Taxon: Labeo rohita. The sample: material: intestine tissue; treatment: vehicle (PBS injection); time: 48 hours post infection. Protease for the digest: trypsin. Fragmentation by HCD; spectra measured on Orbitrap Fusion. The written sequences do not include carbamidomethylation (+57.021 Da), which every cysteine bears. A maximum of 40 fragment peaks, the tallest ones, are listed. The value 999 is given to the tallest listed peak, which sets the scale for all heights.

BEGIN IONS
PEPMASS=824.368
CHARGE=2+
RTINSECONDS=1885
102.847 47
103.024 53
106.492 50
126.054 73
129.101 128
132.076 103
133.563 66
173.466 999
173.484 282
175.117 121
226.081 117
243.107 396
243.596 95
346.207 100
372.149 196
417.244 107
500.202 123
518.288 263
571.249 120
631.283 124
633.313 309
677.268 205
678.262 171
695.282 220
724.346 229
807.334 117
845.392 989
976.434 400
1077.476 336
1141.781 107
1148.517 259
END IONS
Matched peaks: 346.21 (y3), 417.24 (y4), 518.29 (y5), 633.31 (y6), 845.39 (y8), 976.43 (y9), 1077.48 (y10), 1148.52 (y11), 243.11 (b2), 372.15 (b3), 500.20 (b4), 571.25 (b5), 129.10 (y1-H2O), 226.08 (b2-NH3)
Assignment: NQEQATMPDN(+0.98)TAAQK
Posterior probability: 0.99
Molecular formula: C65H106N20O28S
Theoretical neutral mass: 1646.7206 Da
Explained intensity: 56%
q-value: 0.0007
From protein: Myosin-11-like isoform X1 (ROHU_015601, A0A498NNZ3)
Location: 364-378
Stretches of unproven order: N1-Q2, P8-D9, A13-K15